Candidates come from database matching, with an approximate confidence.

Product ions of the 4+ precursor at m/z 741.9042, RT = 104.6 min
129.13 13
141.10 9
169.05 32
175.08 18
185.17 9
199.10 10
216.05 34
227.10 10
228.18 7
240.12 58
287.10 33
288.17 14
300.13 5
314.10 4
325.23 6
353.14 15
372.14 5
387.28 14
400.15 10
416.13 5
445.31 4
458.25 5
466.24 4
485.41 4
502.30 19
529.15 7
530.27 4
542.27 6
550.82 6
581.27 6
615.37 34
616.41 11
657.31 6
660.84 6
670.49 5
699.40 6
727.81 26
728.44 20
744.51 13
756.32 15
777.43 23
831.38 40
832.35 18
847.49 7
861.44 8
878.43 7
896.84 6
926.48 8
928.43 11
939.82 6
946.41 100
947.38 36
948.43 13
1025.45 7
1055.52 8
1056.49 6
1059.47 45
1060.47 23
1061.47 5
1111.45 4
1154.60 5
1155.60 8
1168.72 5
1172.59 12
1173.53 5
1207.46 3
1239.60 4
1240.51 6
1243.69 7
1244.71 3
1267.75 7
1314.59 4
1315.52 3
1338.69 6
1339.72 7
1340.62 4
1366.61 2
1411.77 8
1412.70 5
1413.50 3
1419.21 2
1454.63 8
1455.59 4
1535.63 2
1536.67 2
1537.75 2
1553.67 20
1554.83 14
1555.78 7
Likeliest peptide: SQAIEGLVKANDIDVPAALIDSEIDVLR
Confidence: near certain
Modifications: none; Chemical formula: C129H218N34O45; Calculated mass: 2963.5815 Da; Precursor error: +2.1 ppm; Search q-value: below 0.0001; Observed mass: 2963.588 Da; Residues whose order the peaks leave open: S1-Q2, G6-L7, V8-K9, A10-I13
Ions assigned:
y1: 175.08
y2: 288.17
y3: 387.28
y4: 502.30
y5: 615.37
y6: 744.51
y7: 831.38
y8: 946.41
y9: 1059.47
y10: 1172.59
y11: 1243.69
y12: 1314.59
y13: 1411.77
b2: 216.05
b3: 287.10
b4: 400.15
b5: 529.15
b7: 699.40
b9: 926.48
b13^2+: 670.49
b14: 1454.63
b14^2+: 727.81
b15: 1553.67
b15^2+: 777.43
y8-H2O: 928.43
y10-H2O: 1154.60
y10-NH3: 1155.60
b2-NH3: 199.10
y21^3+ or y14^2+: 756.32
y5 isotope: 616.41
y7 isotope: 832.35
y8 isotope: 947.38
y9 isotope: 1060.47
y10 isotope: 1173.53
y11 isotope: 1244.71
y12 isotope: 1315.52
y13 isotope: 1412.70
b14 isotope: 1455.59
b15 isotope: 1554.83

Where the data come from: Cleavage enzyme: trypsin. Acquired on Orbitrap Fusion with HCD. Expect fragment mass errors of up to 0.5 m/z.